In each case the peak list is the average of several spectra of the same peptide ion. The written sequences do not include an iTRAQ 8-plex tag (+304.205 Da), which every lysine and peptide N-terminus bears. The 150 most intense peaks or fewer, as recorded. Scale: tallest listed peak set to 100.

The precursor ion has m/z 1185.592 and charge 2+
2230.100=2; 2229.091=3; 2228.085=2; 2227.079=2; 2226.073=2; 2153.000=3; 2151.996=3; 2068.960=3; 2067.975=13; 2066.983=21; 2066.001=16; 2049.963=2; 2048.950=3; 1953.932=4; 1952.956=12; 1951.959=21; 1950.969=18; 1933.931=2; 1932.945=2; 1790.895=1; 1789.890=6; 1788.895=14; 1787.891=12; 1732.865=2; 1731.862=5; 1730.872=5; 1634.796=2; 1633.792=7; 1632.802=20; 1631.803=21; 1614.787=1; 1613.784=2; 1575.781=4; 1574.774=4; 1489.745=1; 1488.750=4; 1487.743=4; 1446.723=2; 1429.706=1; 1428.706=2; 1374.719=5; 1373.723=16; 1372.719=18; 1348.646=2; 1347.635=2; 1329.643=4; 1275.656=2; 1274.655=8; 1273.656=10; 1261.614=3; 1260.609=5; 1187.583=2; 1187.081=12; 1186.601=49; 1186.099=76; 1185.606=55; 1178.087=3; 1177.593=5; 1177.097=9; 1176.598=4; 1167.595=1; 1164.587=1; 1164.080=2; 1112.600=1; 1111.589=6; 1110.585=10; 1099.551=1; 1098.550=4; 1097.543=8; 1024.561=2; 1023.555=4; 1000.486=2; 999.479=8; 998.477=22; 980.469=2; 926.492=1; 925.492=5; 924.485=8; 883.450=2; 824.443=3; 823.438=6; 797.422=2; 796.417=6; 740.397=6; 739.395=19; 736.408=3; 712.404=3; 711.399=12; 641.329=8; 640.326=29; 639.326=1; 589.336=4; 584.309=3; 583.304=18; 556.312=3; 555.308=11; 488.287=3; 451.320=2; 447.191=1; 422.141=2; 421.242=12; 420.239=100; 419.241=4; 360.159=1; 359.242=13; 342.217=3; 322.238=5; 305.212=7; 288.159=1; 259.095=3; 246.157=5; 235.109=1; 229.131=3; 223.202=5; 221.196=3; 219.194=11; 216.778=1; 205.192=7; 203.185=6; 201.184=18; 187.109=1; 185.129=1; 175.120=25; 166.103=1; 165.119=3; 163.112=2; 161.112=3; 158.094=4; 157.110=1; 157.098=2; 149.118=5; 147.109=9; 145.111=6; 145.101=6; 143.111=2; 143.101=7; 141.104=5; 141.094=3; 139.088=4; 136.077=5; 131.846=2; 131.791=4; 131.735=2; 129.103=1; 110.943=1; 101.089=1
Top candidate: DYGVGSDVYSVTSFTELAR
Probability: 0.99
PTMs: only the fixed ones; Calculated mass: 2369.1694 Da; Matched intensity: 79%; Bonds covered: 18 of 18; Order not fixed by the main ion series: none
Annotated peaks: 420.239 is b1 | 1186.099 is precursor^2+ isotope | 1185.606 is precursor^2+ | 1186.601 is precursor^2+ 2nd isotope | 640.326 is b3 | 175.120 is y1 | 998.477 is b7 | 1631.803 is y15 | 1951.959 is y18 isotope | 1632.802 is y15 isotope | 739.395 is b4 | 1950.969 is y18 | 583.304 is b2 | 1372.719 is y12 | 1373.723 is y12 isotope | 1788.895 is y17 isotope | 359.242 is y3 | 421.242 is b1 isotope | 1787.891 is y17 | 1952.956 is y18 2nd isotope | 711.399 is a4 | 555.308 is a2 | 1273.656 is y11 | 1110.585 is y10 | 1177.097 is precursor-NH3^2+ | 924.485 is y8 | 1274.655 is y11 isotope | 999.479 is b7 isotope | 1097.543 is b8 | 641.329 is b3 isotope | 1633.792 is y15 2nd isotope | 305.212 is intact tag | 796.417 is b5 | 823.438 is y7 | 1111.589 is y10 isotope | 1789.890 is y17 2nd isotope | 740.397 is b4 isotope | 1374.719 is y12 2nd isotope | 246.157 is y2 | 1177.593 is precursor-NH3^2+ isotope | 136.077 is imm Y | 925.492 is y8 isotope | 1730.872 is y16 | 1731.862 is y16 isotope | 1260.609 is b9 | 1176.598 is precursor-H2O^2+ | 589.336 is y5 | 1488.750 is y13 isotope | 1487.743 is y13 | 1574.774 is y14 | 1098.550 is b8 isotope | 1575.781 is y14 isotope | 1329.643 is b10-H2O | 1023.555 is y9 | 158.094 is y1-NH3 | 1953.932 is y18 3rd isotope | 584.309 is b2 isotope | 824.443 is y7 isotope | 488.287 is y4 | 229.131 is y2-NH3 | 736.408 is y6 | 556.312 is a2 isotope | 1178.087 is precursor-NH3^2+ 2nd isotope | 712.404 is a4 isotope | 1261.614 is b9 isotope | 342.217 is y3-NH3 | 1932.945 is y18-H2O | 1275.656 is y11 2nd isotope | 1634.796 is y15 3rd isotope | 883.450 is b6 | 1348.646 is b10 isotope | 1446.723 is b11 | 1347.635 is b10 | 1024.561 is y9 isotope | 1428.706 is b11-H2O | 1732.865 is y16 2nd isotope | 1613.784 is y15-H2O | 797.422 is b5 isotope | 1000.486 is b7 2nd isotope | 980.469 is b7-H2O | 157.098 is internal-GV | 1933.931 is y18-H2O isotope | 1429.706 is b11-H2O isotope | 1112.600 is y10 2nd isotope | 926.492 is y8 2nd isotope | 1790.895 is y17 3rd isotope | 1489.745 is y13 2nd isotope | 1614.787 is y15-H2O isotope | 288.159 is internal-SVT | 1099.551 is b8 2nd isotope | 187.109 is internal-SV | 157.110 is y1-H2O | 235.109 is internal-SF | 185.129 is internal-LA | 129.103 is internal-GV-CO

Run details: The sample derives from Escherichia coli. Fragmentation type: HCD.